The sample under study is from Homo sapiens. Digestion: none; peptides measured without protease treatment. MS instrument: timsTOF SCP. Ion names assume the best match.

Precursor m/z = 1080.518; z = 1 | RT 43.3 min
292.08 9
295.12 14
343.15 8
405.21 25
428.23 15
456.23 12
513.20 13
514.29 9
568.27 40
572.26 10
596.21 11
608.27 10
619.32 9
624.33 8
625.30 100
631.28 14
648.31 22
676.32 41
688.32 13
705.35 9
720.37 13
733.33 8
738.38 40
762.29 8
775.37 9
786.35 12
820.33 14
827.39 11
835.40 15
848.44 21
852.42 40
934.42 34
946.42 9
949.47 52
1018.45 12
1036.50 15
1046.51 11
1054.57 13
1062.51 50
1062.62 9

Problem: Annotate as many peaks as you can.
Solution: 405.21 is y4; 568.27 is y5; 625.30 is y6; 738.38 is y7; 852.42 is y8; 949.47 is y9; 456.23 is b4; 676.32 is b6; 733.33 is b7; 934.42 is b9; 608.27 is y6-NH3; 720.37 is y7-H2O; 835.40 is y8-NH3; 428.23 is a4; 648.31 is a6; 1062.51 is parent-H2O

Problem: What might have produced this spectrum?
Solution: MPNIGYGSNK, probability 99%

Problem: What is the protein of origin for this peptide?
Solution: Large ribosomal subunit protein eL32 (RPL32, P62910), residues 55 to 64.

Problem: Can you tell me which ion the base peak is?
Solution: For m/z 625.30, the assignment is y6: the last 6 residues (GYGSNK), charge 1+.